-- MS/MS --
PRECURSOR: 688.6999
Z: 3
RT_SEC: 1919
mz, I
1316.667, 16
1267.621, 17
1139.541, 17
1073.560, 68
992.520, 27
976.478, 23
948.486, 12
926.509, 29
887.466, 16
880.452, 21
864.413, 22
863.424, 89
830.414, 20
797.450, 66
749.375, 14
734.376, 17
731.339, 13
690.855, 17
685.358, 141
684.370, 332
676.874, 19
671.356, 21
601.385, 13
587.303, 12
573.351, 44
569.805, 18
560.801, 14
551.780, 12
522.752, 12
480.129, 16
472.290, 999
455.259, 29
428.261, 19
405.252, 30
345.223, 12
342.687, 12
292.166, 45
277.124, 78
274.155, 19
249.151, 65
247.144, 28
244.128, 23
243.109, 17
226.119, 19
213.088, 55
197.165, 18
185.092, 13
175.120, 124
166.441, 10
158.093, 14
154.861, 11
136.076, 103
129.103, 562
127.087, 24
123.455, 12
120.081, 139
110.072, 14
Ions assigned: y1 +R = 175.120, y4 +PTV = 472.290, y6 +PD = 684.370, y6++ = 342.687, y7 +I = 797.450, y8 +E = 926.509, y9 +F = 1073.560, y11 +DK = 1316.667, y15++ = 830.414, b2 +KY = 292.166, b3 +L = 405.252, b8 = 863.424, b10++ +KF = 569.805, b11 +E = 1267.621, b12++ +I = 690.855, y1-NH3 = 158.093, y4-NH3 = 455.259, b2-H2O = 274.155, b10-H2O++ = 560.801, int. PD-CO = 185.092, int. PD = 213.088, int. GGQ = 243.109, int. DK = 244.128, immonium F = 120.081, immonium Y = 136.076
Match: KYLGGQTDKFEIPDPTVR (confidence 99%)
Modifications: none | Chemical formula: C93H146N24O29 | Error: +4.4 ppm | Explained intensity: 63% | Bonds covered: 10 of 17 | Observed mass: 2063.078 Da | Order not fixed by the main ion series: K1-Y2, G4-T7, P13-D14, P15-V17

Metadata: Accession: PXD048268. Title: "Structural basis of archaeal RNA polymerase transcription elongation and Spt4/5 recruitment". In terms of species, the sample is from Pyrococcus furiosus. His-tag pulldown on MagneHis beads from lysed cells, acetone precipitation, SDS-PAGE with 23 gel slices, in-gel trypsin digestion, C18 nanoLC, Q Exactive HF DDA Top30; Mascot-merged results per lane. The protease here was trypsin. The instrument in this experiment was Q Exactive HF.